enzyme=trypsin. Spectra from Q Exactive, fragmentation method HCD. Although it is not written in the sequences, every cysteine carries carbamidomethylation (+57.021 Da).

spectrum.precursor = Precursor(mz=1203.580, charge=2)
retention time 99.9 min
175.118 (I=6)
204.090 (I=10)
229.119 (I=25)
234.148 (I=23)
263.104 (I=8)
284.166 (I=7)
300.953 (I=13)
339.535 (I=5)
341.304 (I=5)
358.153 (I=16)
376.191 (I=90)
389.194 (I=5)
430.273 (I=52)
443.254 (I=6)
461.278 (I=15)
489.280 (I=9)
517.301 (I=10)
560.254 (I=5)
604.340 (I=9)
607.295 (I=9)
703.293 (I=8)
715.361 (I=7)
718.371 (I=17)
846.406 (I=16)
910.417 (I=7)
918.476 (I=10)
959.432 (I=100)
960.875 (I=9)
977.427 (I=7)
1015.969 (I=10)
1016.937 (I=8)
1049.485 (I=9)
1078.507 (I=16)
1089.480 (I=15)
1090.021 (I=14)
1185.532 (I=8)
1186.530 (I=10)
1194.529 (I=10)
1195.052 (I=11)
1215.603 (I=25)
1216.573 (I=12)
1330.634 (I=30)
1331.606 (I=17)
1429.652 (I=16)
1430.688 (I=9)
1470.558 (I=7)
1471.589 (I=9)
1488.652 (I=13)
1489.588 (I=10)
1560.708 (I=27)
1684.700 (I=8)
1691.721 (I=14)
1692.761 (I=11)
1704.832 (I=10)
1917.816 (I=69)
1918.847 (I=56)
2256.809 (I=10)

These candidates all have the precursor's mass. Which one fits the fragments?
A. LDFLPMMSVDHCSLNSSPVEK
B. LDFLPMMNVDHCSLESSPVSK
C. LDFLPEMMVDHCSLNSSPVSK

Option C. Looking at matched b and y ions, we get 6 for A, 10 for B and 18 for C.

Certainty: confident
Peak identities: 229.119 is b(2); 234.148 is y(2); 263.104 is int(DF); 376.191 is b(3); 430.273 is y(4); 461.278 is a(4); 489.280 is b(4); 517.301 is y(5); 604.340 is y(6); 715.361 is b(6); 718.371 is y(7); 846.406 is b(7); 918.476 is y(9); 959.432 is y(17)^2; 1015.969 is y(18)^2; 1078.507 is y(10); 1195.052 is prec-NH3^2; 1429.652 is y(13); 1488.652 is b(12); 1560.708 is y(14); 1917.816 is y(17)